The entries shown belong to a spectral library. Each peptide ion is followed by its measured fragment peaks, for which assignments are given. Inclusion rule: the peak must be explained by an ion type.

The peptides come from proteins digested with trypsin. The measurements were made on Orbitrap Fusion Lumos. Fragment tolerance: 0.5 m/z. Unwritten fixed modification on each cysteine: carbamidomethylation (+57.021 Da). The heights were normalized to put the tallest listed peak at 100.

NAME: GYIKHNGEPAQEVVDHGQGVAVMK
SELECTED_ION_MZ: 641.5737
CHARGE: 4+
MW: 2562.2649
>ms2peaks
193.17;12 = a2
450.43;34 = b8^2
463.91;10 = y9^2
498.93;12 = b9^2
521.36;10 = y10^2
534.50;16 = b10^2
555.95;83 = y16^3
598.45;12 = b11^2
620.54;19 = y12^2
637.43;35 = parent-H2O^4
712.54;14 = b13^2
744.26;17 = y21^3
749.14;41 = y14^2
770.47;9 = b7
772.42;13 = y8-NH3
781.90;20 = y22^3
784.64;34 = y15^2
789.49;21 = y8
833.22;100 = y16^2
882.43;11 = b8-NH3
899.46;50 = b8
926.61;16 = y9
1041.55;16 = y10
1051.57;9 = y20^2
1094.05;15 = b21^2
1140.62;14 = y11
Match confidence: 99%

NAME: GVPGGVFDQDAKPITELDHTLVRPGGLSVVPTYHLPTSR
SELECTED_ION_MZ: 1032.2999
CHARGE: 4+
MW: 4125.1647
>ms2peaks
311.44;7 = b4
460.51;11 = y4
573.44;15 = y5
710.55;8 = y6
873.62;6 = y7
974.74;8 = y8
1071.73;62 = y9
1075.99;20 = y20^2
1144.56;42 = y21^2
1171.75;32 = b12
1201.93;27 = y22^2
1220.94;55 = y33^3
1258.57;15 = y23^2
1373.54;24 = y25^2
1478.63;100 = y27^2
1542.73;16 = y28^2
Match confidence: 99%

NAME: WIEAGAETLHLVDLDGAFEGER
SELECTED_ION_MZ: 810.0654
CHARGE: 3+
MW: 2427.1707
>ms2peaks
272.37;52 = a2
286.30;9 = y2-H2O
300.36;14 = b2
361.37;7 = y3
412.32;10 = b3-NH3
429.36;9 = b3
637.41;9 = y5
729.62;23 = y13^2
765.54;46 = y7
836.71;9 = y15^2
880.50;21 = y8
901.36;9 = y16^2
936.69;13 = y17^2
965.06;33 = y18^2
991.68;11 = y19-H2O^2
993.57;32 = y9
1000.79;43 = y19^2
1065.34;100 = y20^2
1108.58;54 = y10 or b10
1121.87;29 = y21^2
1207.65;68 = y11
1320.69;64 = y12
1457.76;54 = y13
1570.80;12 = y14
1671.86;8 = y15
Match confidence: 99%

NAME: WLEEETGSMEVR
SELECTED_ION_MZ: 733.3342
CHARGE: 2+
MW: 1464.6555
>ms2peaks
272.26;25 = a2
274.20;4 = y2
300.27;10 = b2
412.27;5 = b3-NH3
429.29;6 = b3
534.32;5 = y4
621.38;5 = y5
670.37;5 = b5-NH3
678.40;20 = y6
779.44;33 = y7
908.49;28 = y8
1019.51;9 = y9-H2O
1037.55;44 = y9
1148.55;19 = y10-H2O
1166.55;100 = y10
1279.65;26 = y11
Match confidence: 99%